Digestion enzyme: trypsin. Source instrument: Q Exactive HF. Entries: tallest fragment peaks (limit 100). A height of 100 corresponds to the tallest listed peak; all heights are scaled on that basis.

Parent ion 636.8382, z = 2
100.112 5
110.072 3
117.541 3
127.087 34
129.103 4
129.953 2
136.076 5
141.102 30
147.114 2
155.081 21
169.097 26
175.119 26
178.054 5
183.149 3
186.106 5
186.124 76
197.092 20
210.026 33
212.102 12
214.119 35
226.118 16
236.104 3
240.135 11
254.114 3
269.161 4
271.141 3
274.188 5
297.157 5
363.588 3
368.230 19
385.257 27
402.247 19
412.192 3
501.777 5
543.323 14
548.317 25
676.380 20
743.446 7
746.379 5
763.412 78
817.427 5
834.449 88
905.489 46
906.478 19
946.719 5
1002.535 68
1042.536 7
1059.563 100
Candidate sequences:
* NVGPAASQYPLR [99%]
Modifications: none; Formula: C56H89N17O17; Precursor mass error: -0.3 ppm; Explained intensity: 84%; Bond coverage: 9 of 11; Measured neutral mass: 1271.662 Da; Specificity: one end was not made by the enzyme; Order taken from the database: N1-V2, P10-L11
Peak assignments:
175.119 y1 +R
385.257 y3 +PL
548.317 y4 +Y
676.380 y5 +Q
763.412 y6 +S
834.449 y7 +A
905.489 y8 +A
1002.535 y9 +P
501.777 y9(2+)
1059.563 y10 +G
214.119 b2 +NV
271.141 b3 +G
368.230 y3-17
746.379 y6-17
817.427 y7-17
1042.536 y10-17
197.092 b2-17
254.114 b3-17
186.124 a2
127.087 GP-28 internal
141.102 PA-28 internal
155.081 GP internal
169.097 PA internal
226.118 GPA internal
240.135 PAA internal
297.157 GPAA internal
136.076 Y immonium